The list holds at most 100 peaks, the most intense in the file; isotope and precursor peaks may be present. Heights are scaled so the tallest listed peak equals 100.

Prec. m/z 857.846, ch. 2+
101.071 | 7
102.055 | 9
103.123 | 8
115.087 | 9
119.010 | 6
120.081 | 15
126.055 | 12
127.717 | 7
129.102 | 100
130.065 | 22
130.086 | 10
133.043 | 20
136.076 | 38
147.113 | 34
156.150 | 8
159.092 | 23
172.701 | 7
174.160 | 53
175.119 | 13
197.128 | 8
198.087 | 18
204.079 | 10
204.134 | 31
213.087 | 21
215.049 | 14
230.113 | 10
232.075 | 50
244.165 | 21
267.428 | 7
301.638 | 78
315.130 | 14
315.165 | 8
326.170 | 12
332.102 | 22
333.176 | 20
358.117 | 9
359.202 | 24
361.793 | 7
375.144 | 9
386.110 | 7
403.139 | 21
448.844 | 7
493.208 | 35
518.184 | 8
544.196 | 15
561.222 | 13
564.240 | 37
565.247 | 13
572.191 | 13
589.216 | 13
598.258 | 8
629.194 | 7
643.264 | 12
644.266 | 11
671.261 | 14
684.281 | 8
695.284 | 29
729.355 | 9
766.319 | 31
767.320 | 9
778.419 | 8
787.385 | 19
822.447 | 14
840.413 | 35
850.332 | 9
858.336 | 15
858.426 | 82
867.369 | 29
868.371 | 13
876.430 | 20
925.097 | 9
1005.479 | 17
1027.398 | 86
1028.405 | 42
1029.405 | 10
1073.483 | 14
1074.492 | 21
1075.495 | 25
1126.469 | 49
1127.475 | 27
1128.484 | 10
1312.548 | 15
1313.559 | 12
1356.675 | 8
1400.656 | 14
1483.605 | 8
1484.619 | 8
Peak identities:
- 147.113: y1+
- 204.134: y2+
- 333.176: y3+
- 493.208: y4+
- 564.240: y5+
- 695.284: y6+
- 766.319: y7+
- 867.369: y8+
- 1027.398: y9+
- 1126.469: y10+
- 1312.548: y11+
- 1483.605: y13+
- 232.075: b2+
- 403.139: b4+
- 589.216: b5+
- 129.102: y1-H2O+
- 130.086: y1-NH3+
- 315.165: y3-H2O+
- 386.110: b4-NH3+
- 572.191: b5-NH3+
- 671.261: b6-NH3+
- 204.079: a2+
- 375.144: a4+
- 561.222: a5+
- 332.102: C[Carbamidomethyl]GN internal
- 518.184: C[Carbamidomethyl]GNW internal
- 102.055: immonium E
- 133.043: immonium C(cam)
- 159.092: immonium W
- 565.247: y5+ isotope
- 767.320: y7+ isotope
- 868.371: y8+ isotope
- 1028.405: y9+ isotope
- 1029.405: y9+ 2nd isotope
- 1127.475: y10+ isotope
- 1128.484: y10+ 2nd isotope
- 1313.559: y11+ isotope
- 1484.619: y13+ isotope
Peptide candidates:
1) AC[Carbamidomethyl]GNWVC[Carbamidomethyl]TAMAC[Carbamidomethyl]EGK (99%)
PTMs: carbamidomethylation on C2, carbamidomethylation on C7 and carbamidomethylation on C12
Calculated mass: 1713.6732 Da
Explained intensity: 52%
Observed mass: 1713.677 Da
Residues whose order the peaks leave open: A1-C2, G3-N4

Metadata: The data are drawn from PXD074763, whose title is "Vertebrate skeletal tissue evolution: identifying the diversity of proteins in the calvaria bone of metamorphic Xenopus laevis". The sample analysed here came from Xenopus laevis. Stage NF60 calvaria cleaned with collagenase/trypsin and dried, chondroitinase-treated, then extracted sequentially with 4 M guanidine (E1) and 0.5 M EDTA (E2). SP3 cleanup and trypsin digestion, reversed-phase nanoLC on UltiMate 3000 with Q Exactive HF-X, HCD. Enzyme: trypsin. Acquired on Q Exactive HF-X with HCD.